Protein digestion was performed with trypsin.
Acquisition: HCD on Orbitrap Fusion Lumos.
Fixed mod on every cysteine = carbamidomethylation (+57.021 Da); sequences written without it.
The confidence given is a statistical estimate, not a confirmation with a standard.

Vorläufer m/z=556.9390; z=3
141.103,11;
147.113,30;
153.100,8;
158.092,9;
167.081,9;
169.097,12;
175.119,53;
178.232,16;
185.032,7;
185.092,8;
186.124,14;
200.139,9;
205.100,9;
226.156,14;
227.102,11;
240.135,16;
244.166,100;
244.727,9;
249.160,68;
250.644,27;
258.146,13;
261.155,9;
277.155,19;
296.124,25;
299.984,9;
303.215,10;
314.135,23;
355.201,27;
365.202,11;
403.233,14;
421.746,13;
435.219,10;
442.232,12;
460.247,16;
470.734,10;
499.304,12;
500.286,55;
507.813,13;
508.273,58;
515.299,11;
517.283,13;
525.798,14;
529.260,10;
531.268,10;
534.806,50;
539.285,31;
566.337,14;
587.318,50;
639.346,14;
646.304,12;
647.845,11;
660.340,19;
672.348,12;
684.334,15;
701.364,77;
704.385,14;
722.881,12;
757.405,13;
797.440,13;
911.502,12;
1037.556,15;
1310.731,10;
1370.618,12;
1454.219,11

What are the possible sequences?
YIEKGS(ph)PLNSPLDR
Match confidence: 99%

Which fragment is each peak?
158.09 (y1-NH3); 175.12 (y1); 249.16 (a2); 250.64 (y4++); 277.16 (b2); 403.23 (y3); 500.29 (y4); 587.32 (y5); 647.85 (y12-H3PO4++); 660.34 (b6-H3PO4); 684.33 (y6-NH3); 701.36 (y6); 704.39 (y13-H3PO4++); 757.41 (b7-H3PO4); 911.50 (y8); 1037.56 (y10-H3PO4)

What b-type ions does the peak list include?
b2.

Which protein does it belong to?
Protein phosphatase 1 regulatory subunit 29 (Elfn2, Q68FM6), residues 666 to 679.

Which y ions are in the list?
y1, y3, y4, y5, y6 and y8.

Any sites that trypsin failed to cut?
It contains 1, located after K4.